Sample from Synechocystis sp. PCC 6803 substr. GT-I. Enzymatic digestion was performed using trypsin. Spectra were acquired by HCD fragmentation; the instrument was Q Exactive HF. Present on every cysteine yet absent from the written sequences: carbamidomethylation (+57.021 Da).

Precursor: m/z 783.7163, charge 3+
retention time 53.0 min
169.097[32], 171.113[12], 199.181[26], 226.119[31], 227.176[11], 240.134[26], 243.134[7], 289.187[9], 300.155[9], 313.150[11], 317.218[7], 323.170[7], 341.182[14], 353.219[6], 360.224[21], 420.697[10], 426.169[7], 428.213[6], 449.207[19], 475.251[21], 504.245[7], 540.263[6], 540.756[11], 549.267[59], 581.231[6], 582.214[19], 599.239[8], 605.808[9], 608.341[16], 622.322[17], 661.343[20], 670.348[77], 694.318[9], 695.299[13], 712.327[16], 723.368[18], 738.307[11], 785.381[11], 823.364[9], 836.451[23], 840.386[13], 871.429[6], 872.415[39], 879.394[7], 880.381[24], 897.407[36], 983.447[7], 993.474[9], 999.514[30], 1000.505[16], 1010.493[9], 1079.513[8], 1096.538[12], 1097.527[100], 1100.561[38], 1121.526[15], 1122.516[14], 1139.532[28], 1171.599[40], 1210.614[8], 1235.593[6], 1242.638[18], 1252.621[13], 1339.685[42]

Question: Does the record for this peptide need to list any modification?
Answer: Yes, list deamidation on N18.

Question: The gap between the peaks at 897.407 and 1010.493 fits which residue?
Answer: A residue mass of 113.084, that of leucine or isoleucine (L/I), matches the observed gap of 113.086.

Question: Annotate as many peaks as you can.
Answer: 289.187 (y3 +AAK) | 360.224 (y4 +A) | 475.251 (y5 +N[+0.9840]) | 622.322 (y6 +F) | 785.381 (y7 +Y) | 872.415 (y8 +S) | 1097.527 (y10 +PQ) | 549.267 (y10(2+)) | 1210.614 (y11 +L) | 605.808 (y11(2+)) | 599.239 (b6) | 712.327 (b7 +I) | 840.386 (b8 +Q) | 897.407 (b9 +G) | 1010.493 (b10 +L) | 1139.532 (b11 +E) | 1252.621 (b12 +L) | 983.447 (y9-17) | 1079.513 (y10-18) | 540.263 (y10-18(2+)) | 540.756 (y10-17(2+)) | 581.231 (b6-18) | 582.214 (b6-17) | 694.318 (b7-18) | 695.299 (b7-17) | 823.364 (b8-17) | 879.394 (b9-18) | 880.381 (b9-17) | 1121.526 (b11-18) | 1122.516 (b11-17) | 1235.593 (b12-17) | 171.113 (int. GL) | 226.119 (int. PQ) | 243.134 (int. LE) | 300.155 (int. GLE) | 313.150 (int. PQS) | 426.169 (int. YFN[+0.9840]) | 428.213 (int. QGLE) | 738.307 (int. PQSYFN[+0.9840])

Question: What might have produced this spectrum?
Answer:
* QGPSNDIQGLELPQSYFN[+0.9840]AAAK [0.99]